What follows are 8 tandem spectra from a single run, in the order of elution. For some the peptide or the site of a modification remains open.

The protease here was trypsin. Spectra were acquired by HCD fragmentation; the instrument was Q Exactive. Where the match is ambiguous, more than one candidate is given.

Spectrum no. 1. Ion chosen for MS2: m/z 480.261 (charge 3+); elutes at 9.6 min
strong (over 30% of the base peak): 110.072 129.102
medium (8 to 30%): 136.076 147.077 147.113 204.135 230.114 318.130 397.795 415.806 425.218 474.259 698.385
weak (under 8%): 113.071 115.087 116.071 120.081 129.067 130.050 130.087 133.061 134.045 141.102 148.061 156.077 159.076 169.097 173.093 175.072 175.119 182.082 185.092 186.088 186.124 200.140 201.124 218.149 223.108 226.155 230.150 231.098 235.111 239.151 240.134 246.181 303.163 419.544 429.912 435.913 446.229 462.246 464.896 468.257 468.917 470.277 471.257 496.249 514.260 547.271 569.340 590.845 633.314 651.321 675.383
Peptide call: no peptide assigned

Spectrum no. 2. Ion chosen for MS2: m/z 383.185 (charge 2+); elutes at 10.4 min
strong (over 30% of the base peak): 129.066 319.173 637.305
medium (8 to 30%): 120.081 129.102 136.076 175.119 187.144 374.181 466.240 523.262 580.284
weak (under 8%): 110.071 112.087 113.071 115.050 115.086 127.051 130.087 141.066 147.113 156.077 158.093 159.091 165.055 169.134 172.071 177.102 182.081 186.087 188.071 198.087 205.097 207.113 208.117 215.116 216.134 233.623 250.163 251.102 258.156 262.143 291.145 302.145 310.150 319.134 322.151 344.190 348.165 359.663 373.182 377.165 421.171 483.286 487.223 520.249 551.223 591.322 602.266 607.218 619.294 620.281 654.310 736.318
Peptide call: QGGNFSR
Match confidence: 65%
Alternative assignments: something else (prob. 35%)
Fragment matches: 637.305 [y6] | 580.284 [y5] | 523.262 [y4] | 120.081 [immonium F] | 175.119 [y1] | 374.181 [precursor-H2O^2] | 186.087 [b2] | 115.050 [internal GG] | 310.150 [y6-H2O^2] | 620.281 [y6-NH3] | 172.071 [internal GN] | 158.093 [a2] | 619.294 [y6-H2O] | 215.116 [a3] | 112.087 [immonium R-NH3]

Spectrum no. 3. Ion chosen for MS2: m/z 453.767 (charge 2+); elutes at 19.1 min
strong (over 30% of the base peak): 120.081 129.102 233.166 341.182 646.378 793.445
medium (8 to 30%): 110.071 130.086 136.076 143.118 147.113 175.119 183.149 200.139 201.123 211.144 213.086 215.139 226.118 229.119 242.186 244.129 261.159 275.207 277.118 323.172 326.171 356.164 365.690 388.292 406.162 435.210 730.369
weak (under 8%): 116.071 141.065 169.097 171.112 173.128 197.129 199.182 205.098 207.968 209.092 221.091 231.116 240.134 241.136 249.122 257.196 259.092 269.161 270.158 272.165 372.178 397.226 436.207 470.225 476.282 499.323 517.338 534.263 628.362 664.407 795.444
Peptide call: IFEEIKK
Match confidence: 50%
Alternative assignments: IFEELKK (prob. 50%)
Fragment matches (best match): 129.102 [y1-H2O] | 120.081 [immonium F] | 233.166 [a2] | 793.445 [y6] | 646.378 [y5] | 147.113 [y1] | 406.162 [internal FEE] | 275.207 [y2] | 261.159 [b2] | 130.086 [y1-NH3] | 388.292 [y3] | 628.362 [y5-H2O] | 397.226 [y6^2] | 517.338 [y4] | 499.323 [y4-H2O] | 372.178 [internal EEI] | 257.196 [y2-H2O]

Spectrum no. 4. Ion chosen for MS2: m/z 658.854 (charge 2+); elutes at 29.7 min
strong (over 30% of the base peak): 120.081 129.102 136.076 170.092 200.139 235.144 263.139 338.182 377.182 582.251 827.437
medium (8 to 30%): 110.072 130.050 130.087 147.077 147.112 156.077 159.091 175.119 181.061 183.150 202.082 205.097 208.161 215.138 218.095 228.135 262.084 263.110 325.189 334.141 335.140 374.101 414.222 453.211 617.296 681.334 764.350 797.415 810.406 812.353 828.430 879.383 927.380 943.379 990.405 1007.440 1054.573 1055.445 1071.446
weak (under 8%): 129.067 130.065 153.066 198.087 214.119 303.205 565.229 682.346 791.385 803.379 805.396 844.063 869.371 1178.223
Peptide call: no peptide assigned

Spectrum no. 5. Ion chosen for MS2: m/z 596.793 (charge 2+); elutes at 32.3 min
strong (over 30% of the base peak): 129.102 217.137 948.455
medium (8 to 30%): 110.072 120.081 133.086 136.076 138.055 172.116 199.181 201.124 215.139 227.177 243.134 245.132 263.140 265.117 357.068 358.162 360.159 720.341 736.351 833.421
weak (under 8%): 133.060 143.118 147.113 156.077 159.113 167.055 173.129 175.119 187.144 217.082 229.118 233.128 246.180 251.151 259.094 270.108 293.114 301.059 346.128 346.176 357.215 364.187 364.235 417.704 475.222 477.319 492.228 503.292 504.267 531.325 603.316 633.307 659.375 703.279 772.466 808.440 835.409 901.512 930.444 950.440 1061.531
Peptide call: MLDDTILEDK
Match confidence: 80%
Alternative assignments: something else (prob. 20%)
Fragment matches: 217.137 [a2] | 948.455 [y8] | 129.102 [y1-H2O] | 358.162 [internal LED] | 360.159 [b3] | 245.132 [b2] | 833.421 [y7] | 147.113 [y1] | 1061.531 [y9] | 504.267 [y4] | 930.444 [y8-H2O]

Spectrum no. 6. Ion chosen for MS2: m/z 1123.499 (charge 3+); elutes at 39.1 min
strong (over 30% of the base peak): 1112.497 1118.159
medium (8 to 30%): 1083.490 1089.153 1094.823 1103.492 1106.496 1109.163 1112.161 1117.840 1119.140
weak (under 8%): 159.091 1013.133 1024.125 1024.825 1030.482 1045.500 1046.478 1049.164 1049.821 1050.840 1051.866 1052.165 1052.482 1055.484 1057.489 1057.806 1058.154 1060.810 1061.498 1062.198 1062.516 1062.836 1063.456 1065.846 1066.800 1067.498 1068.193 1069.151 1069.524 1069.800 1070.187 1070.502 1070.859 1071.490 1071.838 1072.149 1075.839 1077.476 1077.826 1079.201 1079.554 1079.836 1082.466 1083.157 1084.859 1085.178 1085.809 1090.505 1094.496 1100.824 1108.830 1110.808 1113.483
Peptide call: unassigned

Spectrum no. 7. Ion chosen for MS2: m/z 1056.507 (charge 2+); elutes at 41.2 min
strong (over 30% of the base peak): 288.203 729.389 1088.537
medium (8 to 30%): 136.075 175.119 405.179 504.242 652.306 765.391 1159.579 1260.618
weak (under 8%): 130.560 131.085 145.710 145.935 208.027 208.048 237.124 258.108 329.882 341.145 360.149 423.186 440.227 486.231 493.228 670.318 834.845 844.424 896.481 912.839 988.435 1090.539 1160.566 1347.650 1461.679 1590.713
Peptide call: GTYTVENSTAPFDPTAGDIR
Match confidence: 99%
Alternative assignments: -
Calculated monoisotopic mass: 2110.9807 Da
Residues the ladder does not order: G1-T4, V5-E6, P11-F12, P14-D18
Fragment matches: 729.389 [y7] | 1088.537 [y10] | 288.203 [y2] | 405.179 [b4-H2O] | 1159.579 [y11] | 136.075 [immonium Y] | 1260.618 [y12] | 504.242 [b5-H2O] | 175.119 [y1] | 1347.650 [y13] | 1461.679 [y14] | 423.186 [b4] | 844.424 [y8] | 493.228 [internal YTVE]

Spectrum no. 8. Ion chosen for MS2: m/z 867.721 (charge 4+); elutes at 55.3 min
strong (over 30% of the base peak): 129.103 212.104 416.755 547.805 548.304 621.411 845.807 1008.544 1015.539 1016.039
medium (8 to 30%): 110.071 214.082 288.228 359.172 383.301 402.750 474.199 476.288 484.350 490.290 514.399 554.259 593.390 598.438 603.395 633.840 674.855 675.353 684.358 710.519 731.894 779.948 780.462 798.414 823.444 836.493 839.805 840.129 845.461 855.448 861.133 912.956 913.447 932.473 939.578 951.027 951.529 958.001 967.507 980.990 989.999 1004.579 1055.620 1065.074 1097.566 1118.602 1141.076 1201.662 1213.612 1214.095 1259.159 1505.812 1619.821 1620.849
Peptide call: unassigned